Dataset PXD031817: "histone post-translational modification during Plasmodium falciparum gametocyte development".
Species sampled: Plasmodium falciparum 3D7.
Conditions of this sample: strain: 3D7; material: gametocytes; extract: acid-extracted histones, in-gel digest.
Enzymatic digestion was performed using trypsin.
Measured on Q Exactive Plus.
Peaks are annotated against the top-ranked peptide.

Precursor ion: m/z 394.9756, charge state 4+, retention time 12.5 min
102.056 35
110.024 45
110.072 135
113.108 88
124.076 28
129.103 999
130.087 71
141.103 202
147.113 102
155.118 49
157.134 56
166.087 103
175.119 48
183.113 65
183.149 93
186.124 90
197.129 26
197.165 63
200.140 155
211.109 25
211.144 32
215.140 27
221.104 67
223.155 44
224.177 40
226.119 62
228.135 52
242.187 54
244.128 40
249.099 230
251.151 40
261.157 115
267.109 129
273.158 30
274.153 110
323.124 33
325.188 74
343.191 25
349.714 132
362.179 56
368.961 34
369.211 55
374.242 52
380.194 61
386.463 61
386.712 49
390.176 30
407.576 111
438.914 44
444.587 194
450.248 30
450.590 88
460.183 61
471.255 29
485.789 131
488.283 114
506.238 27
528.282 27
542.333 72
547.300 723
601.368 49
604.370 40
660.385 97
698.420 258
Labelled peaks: 147.113: y1 +K, 261.157: y2 +N, 374.242: y3 +I, 488.283: y4 +N, 601.368: y5 +I, 698.420: y6 +P, 349.714: y6++, 485.789: y9++ +SGK, 542.333: y10++ +I, 407.576: y11+++ +H, 450.590: y12+++ +E, 228.135: b2 +NL, 129.103: y1-H2O, 130.087: y1-NH3, 244.128: y2-NH3, 471.255: y4-NH3, 211.109: b2-NH3, 200.140: a2, 273.158: int SGK, 325.188: int PIN, 380.194: int LEH, 102.056: immonium E, 110.072: immonium H
Potential peptides:
1) NLEHISGKPININK (99%)
Modified residues: none | Mass error: +0.0 ppm | Bonds covered: 10 of 13 | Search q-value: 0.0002 | Protein match: DnaJ protein, putative (PF3D7_0629200, C6KTC7) | Organism: Plasmodium falciparum | Residues the ladder does not order: N1-L2, S6-K8